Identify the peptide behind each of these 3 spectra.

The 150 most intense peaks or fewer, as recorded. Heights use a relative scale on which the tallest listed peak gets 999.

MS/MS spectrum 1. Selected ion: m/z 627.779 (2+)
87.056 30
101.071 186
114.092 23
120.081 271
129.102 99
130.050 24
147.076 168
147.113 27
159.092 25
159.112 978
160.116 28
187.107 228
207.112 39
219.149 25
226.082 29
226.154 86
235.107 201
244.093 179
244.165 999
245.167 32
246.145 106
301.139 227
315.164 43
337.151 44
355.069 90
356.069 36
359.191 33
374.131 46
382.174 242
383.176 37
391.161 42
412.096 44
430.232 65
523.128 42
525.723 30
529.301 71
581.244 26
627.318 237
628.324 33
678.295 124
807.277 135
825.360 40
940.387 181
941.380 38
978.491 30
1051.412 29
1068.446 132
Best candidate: SVQDFC[+45.9877]VADPK [90%]
Fragment matches: 244.165 (y2), 159.112 (a2), 120.081 (imm F), 187.107 (b2), 101.071 (imm Q), 940.387 (y8), 244.093 (int. QD), 1068.446 (y9), 678.295 (y6), 129.102 (y1-H2O), 226.154 (y2-H2O), 529.301 (y5), 430.232 (y4), 412.096 (int. DFC[+45.9877]), 315.164 (b3), 391.161 (int. QDF), 825.360 (y7), 359.191 (y3), 245.167 (y2 isotope), 525.723 (y9-H2O(2+)), 1051.412 (y9-NH3), 160.116 (a2 isotope), 147.113 (y1)

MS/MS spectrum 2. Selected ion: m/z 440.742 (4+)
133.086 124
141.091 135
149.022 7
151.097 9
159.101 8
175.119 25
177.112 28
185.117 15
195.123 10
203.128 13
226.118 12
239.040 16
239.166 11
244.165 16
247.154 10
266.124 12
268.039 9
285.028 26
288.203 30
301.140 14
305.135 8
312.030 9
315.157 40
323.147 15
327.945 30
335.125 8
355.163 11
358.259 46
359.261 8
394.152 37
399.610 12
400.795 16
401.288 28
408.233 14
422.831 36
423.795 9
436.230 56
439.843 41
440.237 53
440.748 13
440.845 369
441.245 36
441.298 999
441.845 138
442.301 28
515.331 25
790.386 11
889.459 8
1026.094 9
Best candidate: HQGLPQEVLNENLLR [99%]
Fragment matches: 436.230 (b4), 288.203 (y2), 401.288 (y3), 175.119 (y1), 515.331 (y4), 323.147 (b3), 408.233 (a4), 266.124 (b2), 790.386 (b7), 355.163 (int. PQE), 305.135 (b3-H2O), 889.459 (b8)

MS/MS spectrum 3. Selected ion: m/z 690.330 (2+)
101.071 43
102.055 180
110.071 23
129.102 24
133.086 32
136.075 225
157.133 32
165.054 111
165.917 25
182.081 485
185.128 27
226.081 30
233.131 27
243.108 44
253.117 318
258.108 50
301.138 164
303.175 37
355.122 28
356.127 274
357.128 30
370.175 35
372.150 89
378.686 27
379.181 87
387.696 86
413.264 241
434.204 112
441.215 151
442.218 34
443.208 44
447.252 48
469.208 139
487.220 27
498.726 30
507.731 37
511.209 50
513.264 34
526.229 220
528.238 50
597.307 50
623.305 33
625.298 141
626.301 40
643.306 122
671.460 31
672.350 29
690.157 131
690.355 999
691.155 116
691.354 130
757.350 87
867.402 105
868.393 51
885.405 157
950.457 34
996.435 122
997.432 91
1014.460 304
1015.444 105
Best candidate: EPM[Oxidation]IGVNQELAY [95%]
Fragment matches: 182.081 (y1), 253.117 (y2), 1014.460 (b9), 356.127 (b3-H2O), 136.075 (imm Y), 526.229 (b5-H2O), 102.055 (a1), 885.405 (b8), 625.298 (b6-H2O), 469.208 (b4-H2O), 643.306 (b6), 996.435 (b9-H2O), 867.402 (b8-H2O), 997.432 (b9-H2O isotope), 372.150 (int. NQE), 757.350 (b7), 868.393 (b8-NH3), 258.108 (int. QE), 243.108 (int. NQ), 101.071 (imm Q), 626.301 (b6-H2O isotope), 950.457 (b9-CH4SO), 623.305 (y5), 157.133 (int. LA-CO), 357.128 (b3-H2O isotope), 487.220 (b4), 185.128 (int. LA)

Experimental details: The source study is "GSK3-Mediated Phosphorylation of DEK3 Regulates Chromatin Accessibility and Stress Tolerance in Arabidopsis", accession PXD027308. Source organism: Arabidopsis thaliana. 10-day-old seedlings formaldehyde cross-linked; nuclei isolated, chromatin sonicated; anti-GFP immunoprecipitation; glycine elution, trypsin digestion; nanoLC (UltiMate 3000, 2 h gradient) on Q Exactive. Recorded for this sample: material: seedling nuclei; time: 10 days old; genotype: DEK3-GFP wild type; treatment: GFP immunoprecipitation; extract: anti-GFP pull-down of cross-linked nuclear extract. The enzyme used for digestion was trypsin. Spectra from Q Exactive, fragmentation method HCD.